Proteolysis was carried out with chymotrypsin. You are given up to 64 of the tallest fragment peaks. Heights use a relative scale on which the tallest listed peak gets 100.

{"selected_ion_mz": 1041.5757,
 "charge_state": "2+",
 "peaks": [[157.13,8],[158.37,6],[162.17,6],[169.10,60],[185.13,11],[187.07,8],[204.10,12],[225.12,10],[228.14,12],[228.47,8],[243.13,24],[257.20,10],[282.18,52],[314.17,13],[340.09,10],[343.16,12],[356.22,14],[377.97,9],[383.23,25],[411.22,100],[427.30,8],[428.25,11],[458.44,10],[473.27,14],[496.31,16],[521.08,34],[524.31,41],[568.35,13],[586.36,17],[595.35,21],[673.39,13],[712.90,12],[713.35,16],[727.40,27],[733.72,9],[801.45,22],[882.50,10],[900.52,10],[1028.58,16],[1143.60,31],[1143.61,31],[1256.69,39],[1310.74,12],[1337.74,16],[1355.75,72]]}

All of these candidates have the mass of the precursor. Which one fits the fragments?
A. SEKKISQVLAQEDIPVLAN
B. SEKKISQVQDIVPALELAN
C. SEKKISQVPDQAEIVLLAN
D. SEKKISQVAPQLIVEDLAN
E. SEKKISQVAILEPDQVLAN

SEKKISQVQDIVPALELAN, option B.

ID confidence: 99%
Marked peaks:
mz,ion
187.07,y2-NH3
204.10,y2
282.18,internal-PAL
314.17,internal-ALE
343.16,internal-VQD
356.22,internal-LEL
411.22,internal-PALE
428.25,internal-ISQV
473.27,b4
524.31,internal-PALEL
568.35,b5-H2O
586.36,b5
595.35,internal-PALELA
673.39,b6
727.40,y7
801.45,b7
882.50,b8-H2O
900.52,b8
1028.58,b9
1143.60,b10
1256.69,b11
1337.74,b12-H2O
1355.75,b12